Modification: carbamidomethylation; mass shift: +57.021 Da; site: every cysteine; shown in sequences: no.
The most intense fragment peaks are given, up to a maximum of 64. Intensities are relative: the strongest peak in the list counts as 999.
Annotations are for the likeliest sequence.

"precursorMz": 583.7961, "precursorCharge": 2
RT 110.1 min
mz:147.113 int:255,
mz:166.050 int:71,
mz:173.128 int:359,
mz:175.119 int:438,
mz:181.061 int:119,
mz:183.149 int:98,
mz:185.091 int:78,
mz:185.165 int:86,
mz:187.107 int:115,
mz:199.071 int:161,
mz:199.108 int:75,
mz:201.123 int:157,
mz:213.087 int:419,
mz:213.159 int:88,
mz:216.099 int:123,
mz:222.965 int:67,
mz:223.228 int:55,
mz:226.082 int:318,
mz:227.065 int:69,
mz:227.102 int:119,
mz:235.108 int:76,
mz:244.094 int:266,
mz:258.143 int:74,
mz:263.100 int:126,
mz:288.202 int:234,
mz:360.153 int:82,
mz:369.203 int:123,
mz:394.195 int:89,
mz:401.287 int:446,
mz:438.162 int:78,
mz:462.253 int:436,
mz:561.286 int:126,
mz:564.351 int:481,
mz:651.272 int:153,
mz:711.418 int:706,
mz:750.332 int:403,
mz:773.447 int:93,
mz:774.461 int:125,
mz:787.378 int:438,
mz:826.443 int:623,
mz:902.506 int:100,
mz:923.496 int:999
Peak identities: y1 +R = 175.119, y2 +L = 288.202, y3 +I = 401.287, y4 +Y = 564.351, y5 +F = 711.418, y6 +D = 826.443, y7 +P = 923.496, y7++ = 462.253, b2 +EN = 244.094, b2-H2O = 226.082, b2-NH3 = 227.065, b4-H2O = 438.162, a2 = 216.099, internal PD-CO = 185.091, internal PD = 213.087, internal DF-CO = 235.108, internal DF = 263.100, internal PDF = 360.153
Proposed peptide: ENPDFYILR [99%]
Mods: none
Formula: C54H79N13O16
Monoisotopic mass: 1165.5768 Da
Explained intensity: 63%
Backbone bonds with an ion: 7 of 8
Residues whose order the peaks leave open: E1-N2

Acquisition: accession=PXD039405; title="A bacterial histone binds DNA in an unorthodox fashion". The sample: organism: Bdellovibrio bacteriovorus; material: cells; extract: whole cell extract; method: Q Exactive, HCD, 120 min gradient. enzyme=trypsin. Fragment ions were generated by HCD.